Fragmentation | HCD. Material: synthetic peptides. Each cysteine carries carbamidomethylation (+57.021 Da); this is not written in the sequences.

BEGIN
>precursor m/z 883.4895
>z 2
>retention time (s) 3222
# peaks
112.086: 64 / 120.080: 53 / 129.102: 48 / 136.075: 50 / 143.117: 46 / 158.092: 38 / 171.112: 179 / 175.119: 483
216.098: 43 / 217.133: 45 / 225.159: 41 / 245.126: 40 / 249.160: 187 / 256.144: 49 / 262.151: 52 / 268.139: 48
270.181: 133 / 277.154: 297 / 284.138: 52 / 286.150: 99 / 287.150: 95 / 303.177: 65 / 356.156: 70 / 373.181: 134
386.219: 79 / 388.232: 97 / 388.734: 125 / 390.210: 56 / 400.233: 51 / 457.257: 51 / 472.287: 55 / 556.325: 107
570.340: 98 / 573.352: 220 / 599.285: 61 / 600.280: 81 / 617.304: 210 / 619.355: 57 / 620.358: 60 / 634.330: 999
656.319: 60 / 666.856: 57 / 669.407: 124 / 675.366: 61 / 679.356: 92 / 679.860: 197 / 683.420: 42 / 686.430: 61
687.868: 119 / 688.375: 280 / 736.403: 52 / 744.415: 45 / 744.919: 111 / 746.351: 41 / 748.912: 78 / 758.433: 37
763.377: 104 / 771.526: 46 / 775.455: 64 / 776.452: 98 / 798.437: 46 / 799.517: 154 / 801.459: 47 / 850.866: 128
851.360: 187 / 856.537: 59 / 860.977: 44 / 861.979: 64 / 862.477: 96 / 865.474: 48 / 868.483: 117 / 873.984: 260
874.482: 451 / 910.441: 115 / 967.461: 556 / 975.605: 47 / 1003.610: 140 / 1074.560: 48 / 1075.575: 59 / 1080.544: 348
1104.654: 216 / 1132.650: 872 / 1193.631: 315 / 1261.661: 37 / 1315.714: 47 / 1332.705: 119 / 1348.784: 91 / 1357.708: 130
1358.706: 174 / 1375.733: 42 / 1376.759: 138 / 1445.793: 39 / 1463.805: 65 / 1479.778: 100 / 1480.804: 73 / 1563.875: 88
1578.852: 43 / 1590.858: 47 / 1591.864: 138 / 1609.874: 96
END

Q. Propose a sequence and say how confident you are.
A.
  VAVFRLLGFEPFSQR - 99%

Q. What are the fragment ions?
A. 634.330 -> y5 | 1132.650 -> b10 | 967.461 -> y8 | 175.119 -> y1 | 874.482 -> prec-H2O(2+) | 1080.544 -> y9 | 1193.631 -> y10 | 573.352 -> b5 | 1104.654 -> a10 | 617.304 -> y5-NH3 | 171.112 -> b2 | 799.517 -> b7 | 1003.610 -> b9 | 1376.759 -> b12 | 1591.864 -> b14 | 373.181 -> y3-NH3 | 270.181 -> b3 | 669.407 -> b6-NH3 | 1332.705 -> y11-NH3 | 910.441 -> y7 | 556.325 -> b5-NH3 | 763.377 -> y6 | 1479.778 -> y12-NH3 | 286.150 -> y2-NH3 | 1348.784 -> a12 | 1563.875 -> a14 | 1463.805 -> b13 | 303.177 -> y2 | 112.086 -> imm R-NH3 | 675.366 -> y11(2+) | 686.430 -> b6 | 856.537 -> b8 | 666.856 -> y11-NH3(2+) | 390.210 -> y3 | 120.080 -> imm F | 143.117 -> a2 | 798.437 -> y13(2+) | 771.526 -> a7 | 217.133 -> int(PF-CO) | 216.098 -> int(SQ) | 1578.852 -> y13-NH3 | 746.351 -> y6-NH3 | 245.126 -> int(PF) | 1445.793 -> b13-H2O | 158.092 -> y1-NH3

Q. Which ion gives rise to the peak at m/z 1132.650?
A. Peak m/z 1132.650 -> b10: the first 10 residues (VAVFRLLGFE), charge 1+.